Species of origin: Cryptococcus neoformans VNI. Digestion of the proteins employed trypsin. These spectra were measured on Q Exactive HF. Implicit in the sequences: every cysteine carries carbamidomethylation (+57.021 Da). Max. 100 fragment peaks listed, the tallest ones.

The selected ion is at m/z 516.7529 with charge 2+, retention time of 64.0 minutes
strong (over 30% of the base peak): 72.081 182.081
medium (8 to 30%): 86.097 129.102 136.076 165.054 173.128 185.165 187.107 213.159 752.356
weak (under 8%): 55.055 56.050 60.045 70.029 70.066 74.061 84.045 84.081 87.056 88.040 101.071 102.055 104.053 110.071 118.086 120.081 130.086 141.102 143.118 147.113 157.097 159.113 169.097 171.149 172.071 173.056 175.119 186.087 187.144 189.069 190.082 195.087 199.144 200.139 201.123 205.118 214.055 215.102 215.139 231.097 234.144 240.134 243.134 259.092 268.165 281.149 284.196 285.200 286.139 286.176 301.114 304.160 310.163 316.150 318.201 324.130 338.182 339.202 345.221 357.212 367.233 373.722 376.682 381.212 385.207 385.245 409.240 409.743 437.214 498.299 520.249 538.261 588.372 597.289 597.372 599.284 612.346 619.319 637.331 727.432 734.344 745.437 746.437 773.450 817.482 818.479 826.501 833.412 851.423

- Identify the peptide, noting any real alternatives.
  GHELTVDVY - almost certain, 99%

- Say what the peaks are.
  y1: 182.081
y2: 281.149
b2: 195.087
b3: 324.130
b4: 437.214
b5: 538.261
b6: 637.331
b7: 752.356
b7++: 376.682
b8: 851.423
b5-H2O: 520.249
b6-H2O: 619.319
b6-H2O++: 310.163
b7-H2O: 734.344
b8-H2O: 833.412
int. TV-CO: 173.128
int. VD-CO: 187.107
int. LT-CO: 187.144
int. TV: 201.123
int. VD: 215.102
int. LT: 215.139
int. EL: 243.134
int. TVD: 316.150
imm(V): 72.081
imm(T): 74.061
imm(E-H2O): 84.045
imm(L/I): 86.097
imm(D): 88.040
imm(E): 102.055
imm(H): 110.071
imm(Y): 136.076